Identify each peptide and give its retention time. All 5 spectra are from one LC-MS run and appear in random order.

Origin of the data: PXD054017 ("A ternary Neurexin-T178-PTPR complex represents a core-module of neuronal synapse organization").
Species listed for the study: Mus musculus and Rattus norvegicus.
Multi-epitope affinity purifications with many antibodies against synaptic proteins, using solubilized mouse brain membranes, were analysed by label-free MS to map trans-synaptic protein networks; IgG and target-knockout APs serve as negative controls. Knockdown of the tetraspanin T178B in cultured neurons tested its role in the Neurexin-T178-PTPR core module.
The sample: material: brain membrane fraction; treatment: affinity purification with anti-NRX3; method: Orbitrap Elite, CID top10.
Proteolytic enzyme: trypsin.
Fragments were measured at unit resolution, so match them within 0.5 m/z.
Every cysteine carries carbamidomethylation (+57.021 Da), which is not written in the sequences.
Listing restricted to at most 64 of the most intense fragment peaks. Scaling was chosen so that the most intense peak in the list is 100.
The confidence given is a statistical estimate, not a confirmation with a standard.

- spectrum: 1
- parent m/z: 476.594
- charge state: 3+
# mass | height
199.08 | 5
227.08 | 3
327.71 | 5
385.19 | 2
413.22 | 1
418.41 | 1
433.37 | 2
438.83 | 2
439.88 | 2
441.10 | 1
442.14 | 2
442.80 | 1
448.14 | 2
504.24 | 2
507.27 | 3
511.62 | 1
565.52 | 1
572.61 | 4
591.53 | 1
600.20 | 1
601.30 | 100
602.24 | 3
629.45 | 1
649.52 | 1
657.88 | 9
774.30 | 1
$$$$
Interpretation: LLGMEDDIPLRR
Confidence: 99%
Labelled peaks:
- a2, 199.08
- b2, 227.08
- y5(2+), 327.71
- y8(2+), 507.27
- y9(2+), 572.61
- y10(2+), 601.30
- y11(2+), 657.88
Recorded at 55.2 min

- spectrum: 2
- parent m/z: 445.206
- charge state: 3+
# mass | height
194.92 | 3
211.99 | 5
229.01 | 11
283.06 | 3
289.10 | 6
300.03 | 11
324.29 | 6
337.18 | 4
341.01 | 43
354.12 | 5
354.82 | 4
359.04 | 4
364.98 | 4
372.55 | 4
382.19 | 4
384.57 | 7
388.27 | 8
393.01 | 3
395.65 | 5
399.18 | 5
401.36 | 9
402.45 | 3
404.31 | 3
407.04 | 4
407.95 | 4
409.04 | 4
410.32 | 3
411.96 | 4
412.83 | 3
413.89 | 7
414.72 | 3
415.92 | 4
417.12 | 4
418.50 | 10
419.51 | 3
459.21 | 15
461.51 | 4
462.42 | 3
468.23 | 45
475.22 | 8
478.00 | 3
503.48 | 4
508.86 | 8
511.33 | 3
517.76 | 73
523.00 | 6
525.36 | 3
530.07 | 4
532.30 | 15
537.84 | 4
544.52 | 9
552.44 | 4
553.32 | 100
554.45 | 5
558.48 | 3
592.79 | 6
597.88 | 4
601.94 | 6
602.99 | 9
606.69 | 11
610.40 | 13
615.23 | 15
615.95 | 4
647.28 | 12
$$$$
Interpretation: NNAVCKDGWNR
Confidence: 99%
Labelled peaks:
- b2, 229.01
- y2, 289.10
- b3, 300.03
- y6(2+), 388.27
- b4, 399.18
- y7-H2O(2+), 459.21
- y7(2+), 468.23
- y3, 475.22
- y8-H2O(2+), 508.86
- y8(2+), 517.76
- y4, 532.30
- y9(2+), 553.32
- y10(2+), 610.40
- y5, 647.28
Recorded at 24.7 min

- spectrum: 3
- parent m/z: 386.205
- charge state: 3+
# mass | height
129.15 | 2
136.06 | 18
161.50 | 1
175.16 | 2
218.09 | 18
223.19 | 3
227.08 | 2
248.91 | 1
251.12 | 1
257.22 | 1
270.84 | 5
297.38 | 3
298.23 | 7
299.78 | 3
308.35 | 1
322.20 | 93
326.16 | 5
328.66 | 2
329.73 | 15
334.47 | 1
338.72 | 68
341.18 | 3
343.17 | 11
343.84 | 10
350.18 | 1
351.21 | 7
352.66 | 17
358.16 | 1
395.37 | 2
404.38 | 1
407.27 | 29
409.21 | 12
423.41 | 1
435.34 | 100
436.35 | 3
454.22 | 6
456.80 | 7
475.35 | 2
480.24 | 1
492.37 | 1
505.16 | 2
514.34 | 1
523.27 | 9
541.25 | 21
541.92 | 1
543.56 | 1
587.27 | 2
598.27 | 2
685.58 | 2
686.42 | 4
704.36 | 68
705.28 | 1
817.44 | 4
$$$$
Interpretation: EDVKSYLFR
Confidence: 99%
Labelled peaks:
- immonium Y, 136.06
- y1, 175.16
- y3(2+), 218.09
- y4(2+), 299.78
- y2, 322.20
- b3-H2O, 326.16
- y5(2+), 343.17
- b6-H2O(2+), 352.66
- y6(2+), 407.27
- b7-H2O(2+), 409.21
- y3, 435.34
- y3 iso1, 436.35
- b4-H2O, 454.22
- y7(2+), 456.80
- b5-H2O, 541.25
- y4, 598.27
- b6-H2O, 704.36
- b6-H2O iso1, 705.28
- b7-H2O, 817.44
Recorded at 47.9 min

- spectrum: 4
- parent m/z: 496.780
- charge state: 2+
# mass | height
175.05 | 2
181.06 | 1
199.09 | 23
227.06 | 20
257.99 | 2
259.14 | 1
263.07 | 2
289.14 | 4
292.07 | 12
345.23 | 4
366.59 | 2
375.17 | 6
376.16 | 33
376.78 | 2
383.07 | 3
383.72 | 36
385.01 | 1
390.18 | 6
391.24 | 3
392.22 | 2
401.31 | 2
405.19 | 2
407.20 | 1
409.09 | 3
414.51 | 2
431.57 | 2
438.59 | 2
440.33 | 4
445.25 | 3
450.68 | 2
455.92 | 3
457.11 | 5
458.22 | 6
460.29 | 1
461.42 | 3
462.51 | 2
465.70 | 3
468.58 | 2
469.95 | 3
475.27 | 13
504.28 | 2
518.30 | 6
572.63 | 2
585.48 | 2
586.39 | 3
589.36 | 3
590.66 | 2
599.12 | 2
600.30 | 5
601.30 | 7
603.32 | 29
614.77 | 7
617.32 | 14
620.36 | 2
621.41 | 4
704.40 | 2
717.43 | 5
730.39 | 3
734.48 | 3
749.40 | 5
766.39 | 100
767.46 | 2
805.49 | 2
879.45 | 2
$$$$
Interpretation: FLEKVSNR
Confidence: 98%
Labelled peaks:
- y2, 289.14
- y3, 376.16
- b3, 390.18
- y4-NH3, 458.22
- y4, 475.27
- b4, 518.30
- y5-NH3, 586.39
- a5, 589.36
- b5-NH3, 600.30
- y5, 603.32
- b5, 617.32
- b6, 704.40
Recorded at 35.0 min

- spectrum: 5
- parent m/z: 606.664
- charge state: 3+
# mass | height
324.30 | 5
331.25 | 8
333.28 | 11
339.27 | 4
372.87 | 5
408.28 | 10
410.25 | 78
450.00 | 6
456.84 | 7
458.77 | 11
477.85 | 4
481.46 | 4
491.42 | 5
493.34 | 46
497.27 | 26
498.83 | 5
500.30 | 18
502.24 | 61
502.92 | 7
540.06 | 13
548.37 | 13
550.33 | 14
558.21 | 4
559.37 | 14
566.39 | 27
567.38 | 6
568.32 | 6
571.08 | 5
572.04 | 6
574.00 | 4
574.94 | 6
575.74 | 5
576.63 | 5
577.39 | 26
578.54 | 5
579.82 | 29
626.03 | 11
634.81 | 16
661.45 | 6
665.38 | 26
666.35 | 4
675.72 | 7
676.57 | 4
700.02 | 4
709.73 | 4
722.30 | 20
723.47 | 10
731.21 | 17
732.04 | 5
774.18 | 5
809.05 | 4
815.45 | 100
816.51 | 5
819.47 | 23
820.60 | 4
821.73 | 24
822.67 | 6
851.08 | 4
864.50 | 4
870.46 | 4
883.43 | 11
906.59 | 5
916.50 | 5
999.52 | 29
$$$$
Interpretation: RPGPAAPPAPSPGPAPGAPR
Confidence: 99%
Labelled peaks:
- y7(2+), 333.28
- b4, 408.28
- y9(2+), 410.25
- b10(2+), 456.84
- y11-H2O(2+), 493.34
- y5, 497.27
- b11(2+), 500.30
- y11(2+), 502.24
- b6, 550.33
- y6, 568.32
- b13(2+) or y13-H2O(2+), 577.39
- b14(2+) or y14-H2O(2+), 626.03
- y14(2+), 634.81
- y7, 665.38
- y7 iso1, 666.35
- y8, 722.30
- y8 iso1, 723.47
- b9, 815.45
- b9 iso1, 816.51
- y9, 819.47
- y9 iso1, 820.60
- y10, 906.59
- b11, 999.52
Recorded at 33.8 min